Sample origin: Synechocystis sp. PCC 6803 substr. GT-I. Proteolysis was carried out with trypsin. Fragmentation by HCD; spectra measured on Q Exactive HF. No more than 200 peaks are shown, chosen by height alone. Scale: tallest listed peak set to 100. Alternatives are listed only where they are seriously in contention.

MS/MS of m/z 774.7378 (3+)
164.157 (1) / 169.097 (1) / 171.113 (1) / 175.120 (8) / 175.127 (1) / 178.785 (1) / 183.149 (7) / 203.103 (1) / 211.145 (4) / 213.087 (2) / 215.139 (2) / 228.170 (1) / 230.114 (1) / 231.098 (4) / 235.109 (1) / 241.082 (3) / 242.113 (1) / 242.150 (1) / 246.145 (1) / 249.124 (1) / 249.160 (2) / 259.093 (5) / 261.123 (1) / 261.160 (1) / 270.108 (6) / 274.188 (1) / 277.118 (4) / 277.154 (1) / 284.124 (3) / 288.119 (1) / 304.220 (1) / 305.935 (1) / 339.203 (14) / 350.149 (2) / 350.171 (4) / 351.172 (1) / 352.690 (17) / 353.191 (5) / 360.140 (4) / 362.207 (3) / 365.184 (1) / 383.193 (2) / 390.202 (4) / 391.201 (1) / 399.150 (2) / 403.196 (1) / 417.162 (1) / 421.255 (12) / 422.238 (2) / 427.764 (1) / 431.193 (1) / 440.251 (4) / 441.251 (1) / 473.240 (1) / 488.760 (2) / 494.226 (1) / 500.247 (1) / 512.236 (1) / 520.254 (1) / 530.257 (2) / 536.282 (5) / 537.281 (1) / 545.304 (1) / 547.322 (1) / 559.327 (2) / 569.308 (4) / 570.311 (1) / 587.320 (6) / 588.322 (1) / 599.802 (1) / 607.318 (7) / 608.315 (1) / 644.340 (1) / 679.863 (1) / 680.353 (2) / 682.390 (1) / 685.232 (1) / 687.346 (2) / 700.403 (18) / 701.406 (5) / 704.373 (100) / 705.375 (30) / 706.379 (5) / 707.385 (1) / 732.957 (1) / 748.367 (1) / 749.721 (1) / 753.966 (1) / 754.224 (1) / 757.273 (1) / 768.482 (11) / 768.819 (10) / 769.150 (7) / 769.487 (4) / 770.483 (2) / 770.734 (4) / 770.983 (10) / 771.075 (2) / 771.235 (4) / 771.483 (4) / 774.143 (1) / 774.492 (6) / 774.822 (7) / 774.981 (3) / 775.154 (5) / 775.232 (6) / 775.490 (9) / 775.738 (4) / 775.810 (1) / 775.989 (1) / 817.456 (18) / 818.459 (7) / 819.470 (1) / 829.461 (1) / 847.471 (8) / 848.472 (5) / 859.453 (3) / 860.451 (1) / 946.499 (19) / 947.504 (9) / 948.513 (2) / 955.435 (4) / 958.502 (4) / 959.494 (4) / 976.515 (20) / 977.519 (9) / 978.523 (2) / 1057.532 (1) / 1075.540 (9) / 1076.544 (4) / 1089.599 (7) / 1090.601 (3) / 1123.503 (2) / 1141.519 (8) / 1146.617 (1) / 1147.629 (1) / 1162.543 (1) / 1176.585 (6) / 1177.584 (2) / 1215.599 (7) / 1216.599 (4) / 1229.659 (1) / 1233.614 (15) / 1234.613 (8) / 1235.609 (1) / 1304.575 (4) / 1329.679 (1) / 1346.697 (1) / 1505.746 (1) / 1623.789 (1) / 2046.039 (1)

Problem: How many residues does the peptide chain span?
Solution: It has 20 residues.

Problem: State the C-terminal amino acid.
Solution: Arginine (R)

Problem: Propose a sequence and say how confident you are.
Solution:
  PLQTFLFEIGTEELPADFVR, probability 99%

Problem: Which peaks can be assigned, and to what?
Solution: 704.373 y6, 705.375 y6 M+1, 976.515 b8, 946.499 y8, 817.456 y7, 700.403 b6, 352.690 y6++, 1233.614 y11, 339.203 b3, 421.255 y3, 977.519 b8 M+1, 947.504 y8 M+1, 1075.540 y9, 1234.613 y11 M+1, 175.120 y1, 847.471 b7, 818.459 y7 M+1, 607.318 y5, 1089.599 b9, 183.149 a2, 1215.599 y11-H2O, 587.320 b5, 270.108 internal-GTE-H2O, 1176.585 y10, 259.093 internal-EE, 706.379 y6 M+2, 701.406 b6 M+1, 536.282 y4, 848.472 b7 M+1, 353.191 y6++ M+1, 958.502 b8-H2O, 231.098 internal-TE, 1076.544 y9 M+1, 440.251 b4, 211.145 b2, 569.308 b5-H2O, 277.118 internal-FE, 360.140 internal-TEE, 1216.599 y11-H2O M+1, 390.202 internal-LFE, 362.207 internal-TFL, 241.082 internal-EE-H2O, 1090.601 b9 M+1, 284.124 internal-PAD, 422.238 b4-H2O, 213.087 internal-TE-H2O, 1177.584 y10 M+1, 687.346 y6-NH3, 948.513 a8, 559.327 a5, 978.523 b8 M+2, 261.160 internal-FL, 288.119 internal-GTE, 274.188 y2, 588.322 b5 M+1, 1147.629 b10 M+1, 829.461 b7-H2O, 441.251 b4 M+1, 537.281 y4 M+1, 1057.532 y9-H2O, 171.113 internal-IG, 570.311 b5-H2O M+1, 1329.679 y12-NH3, 1346.697 y12, 417.162 internal-GTEE, 1505.746 b13, 1235.609 y11 M+2, 1146.617 b10, 431.193 internal-PADF, 1229.659 b11-H2O, 203.103 internal-TE-CO, 249.124 internal-TF, 682.390 b6-H2O, 230.114 internal-QT, 169.097 internal-PA, 707.385 y6 M+3, 242.150 internal-LQ

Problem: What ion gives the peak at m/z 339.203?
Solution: Ion: b3. m/z: 339.203. Corresponds to the first 3 residues (PLQ), charge 1+.

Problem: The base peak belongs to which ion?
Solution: m/z: 704.373 | Ion: y6 | Description: the last 6 residues (PADFVR), charge 1+

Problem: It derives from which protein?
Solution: Glycine--tRNA ligase beta subunit (glyS, Q55690), residues 2 to 21.